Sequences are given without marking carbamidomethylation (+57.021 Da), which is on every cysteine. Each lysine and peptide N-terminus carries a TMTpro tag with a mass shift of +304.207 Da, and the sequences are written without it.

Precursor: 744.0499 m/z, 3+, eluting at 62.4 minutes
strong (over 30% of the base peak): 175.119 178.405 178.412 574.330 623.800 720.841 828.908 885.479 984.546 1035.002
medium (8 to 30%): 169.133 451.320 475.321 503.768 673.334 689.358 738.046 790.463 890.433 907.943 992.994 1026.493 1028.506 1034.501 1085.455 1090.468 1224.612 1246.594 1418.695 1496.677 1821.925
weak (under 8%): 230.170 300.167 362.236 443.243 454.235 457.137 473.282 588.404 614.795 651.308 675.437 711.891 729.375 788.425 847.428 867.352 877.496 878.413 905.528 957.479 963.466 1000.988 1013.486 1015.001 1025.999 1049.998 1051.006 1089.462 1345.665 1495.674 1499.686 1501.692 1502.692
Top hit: GLLSDSMTDVPVDTGVAAR, carrying a sodium ion in place of a proton (+21.982 Da) at an undetermined site
Assignment confidence: high, 90%
Not ruled out: none close
Protein: Tumor protein D54 (TPD52L2, O43399) | Residues: 16-34 | Organism: Homo sapiens | Observed mass: 2229.128 Da
Peak annotations:
175.119 → y_1 +R
473.282 → y_5
574.330 → y_6 +T
689.358 → y_7 +D
788.425 → y_8 +V
885.479 → y_9 +P
443.243 → y_9++
984.546 → y_10 +V
720.841 → y_14++
878.413 → y_17++ +LSD
362.236 → b_1 +G
475.321 → b_2 +L
588.404 → b_3 +L
675.437 → b_4 +S
790.463 → b_5 +D
877.496 → b_6 +S
1246.594 → b_9 +MTD[Cation:Na]
1345.665 → b_10 +V
300.167 → y_3-NH3
738.046 → p-H2O+++
457.137 → int(SMTD[Cation:Na])

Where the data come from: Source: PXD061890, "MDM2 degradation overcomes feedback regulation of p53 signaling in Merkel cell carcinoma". The sample originates from Homo sapiens. The study tests whether degrading MDM2 (KTX-049, KT-253) activates p53 more potently than inhibiting it (DS-3032) in Merkel cell carcinoma. In this dataset, virus-positive MCC cell lines MKL-1 and WaGa were treated in triplicate with DMSO, KTX-049 or DS-3032 for 1 or 24 h. Their proteomes were profiled by TMT multiplexing, with each run being one fraction of a cell-line plex. The protease here was trypsin. Mass spectrometer: Orbitrap Fusion Lumos. Fragmentation method: HCD.